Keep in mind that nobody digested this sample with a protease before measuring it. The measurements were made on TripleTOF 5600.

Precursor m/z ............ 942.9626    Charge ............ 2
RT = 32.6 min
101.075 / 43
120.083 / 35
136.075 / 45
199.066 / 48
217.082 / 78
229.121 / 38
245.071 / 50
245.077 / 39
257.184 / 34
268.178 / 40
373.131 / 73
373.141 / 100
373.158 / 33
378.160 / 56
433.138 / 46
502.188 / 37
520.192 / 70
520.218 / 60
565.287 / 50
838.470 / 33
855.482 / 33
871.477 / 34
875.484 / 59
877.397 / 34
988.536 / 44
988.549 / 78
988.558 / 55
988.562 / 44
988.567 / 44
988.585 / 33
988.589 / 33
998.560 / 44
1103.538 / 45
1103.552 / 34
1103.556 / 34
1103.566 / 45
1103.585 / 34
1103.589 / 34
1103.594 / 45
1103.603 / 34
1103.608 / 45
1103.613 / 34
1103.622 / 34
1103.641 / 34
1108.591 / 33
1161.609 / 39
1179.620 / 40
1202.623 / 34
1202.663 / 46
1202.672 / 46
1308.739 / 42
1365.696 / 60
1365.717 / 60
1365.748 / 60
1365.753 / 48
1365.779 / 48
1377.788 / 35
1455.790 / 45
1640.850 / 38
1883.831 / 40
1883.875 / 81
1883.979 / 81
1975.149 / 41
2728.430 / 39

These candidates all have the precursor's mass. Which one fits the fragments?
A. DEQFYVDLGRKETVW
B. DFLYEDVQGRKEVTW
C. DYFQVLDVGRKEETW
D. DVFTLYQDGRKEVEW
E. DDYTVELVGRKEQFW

DEQFYVDLGRKETVW, labeled A. How many b and y ions does each candidate match? 9 for A, 1 for B, 0 for C, 0 for D and 0 for E.

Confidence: 99%
Explained peaks: 217.08 [a2]; 373.13 [b3]; 520.19 [b4]; 1365.72 [y11]; 875.48 [y7]; 378.16 [int(YVD)]; 988.56 [y8]; 1202.66 [y10]; 136.08 [Imm-Y]; 245.08 [b2]; 1640.85 [y13]; 502.19 [b4-18]; 120.08 [Imm-F]; 1103.59 [y9]